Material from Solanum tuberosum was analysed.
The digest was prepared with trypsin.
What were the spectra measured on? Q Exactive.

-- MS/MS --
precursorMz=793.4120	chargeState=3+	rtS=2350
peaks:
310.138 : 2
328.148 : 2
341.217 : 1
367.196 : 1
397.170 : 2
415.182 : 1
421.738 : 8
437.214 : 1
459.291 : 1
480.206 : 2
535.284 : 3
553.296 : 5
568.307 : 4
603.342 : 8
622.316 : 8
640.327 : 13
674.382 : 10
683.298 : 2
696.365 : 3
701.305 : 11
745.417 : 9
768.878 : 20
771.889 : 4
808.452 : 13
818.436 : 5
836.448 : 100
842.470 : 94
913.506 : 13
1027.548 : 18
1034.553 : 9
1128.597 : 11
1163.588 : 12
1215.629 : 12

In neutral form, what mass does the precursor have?
The expression (m/z − 1.00728) × 3 evaluates to 2377.214 Da.

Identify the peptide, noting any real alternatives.
PPTASVSPVPTESTNAPAAGSAIQK (99%)

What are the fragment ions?
459.291 -> y4+, 603.342 -> y6+, 674.382 -> y7+, 745.417 -> y8+, 842.470 -> y9+, 421.738 -> y9++, 913.506 -> y10+, 1027.548 -> y11+, 1128.597 -> y12+, 1215.629 -> y13+, 771.889 -> y16++, 367.196 -> b4+, 553.296 -> b6+, 640.327 -> b7+, 836.448 -> b9+, 1034.553 -> b11+, 1163.588 -> b12+, 535.284 -> b6-H2O+, 622.316 -> b7-H2O+, 818.436 -> b9-H2O+, 808.452 -> a9+, 310.138 -> internal PTE-H2O, 328.148 -> internal PTE, 415.182 -> internal PTES

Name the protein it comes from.
Nucleic acid binding protein (LOC102601596, M1CKN2), residues 82 to 106.

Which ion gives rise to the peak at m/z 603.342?
The peak at m/z 603.342 is the ion y6+, which here means the last 6 residues (GSAIQK), charge 1+.

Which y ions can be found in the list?
y4, y6, y7, y8, y9, y10, y11, y12, y13 and y16.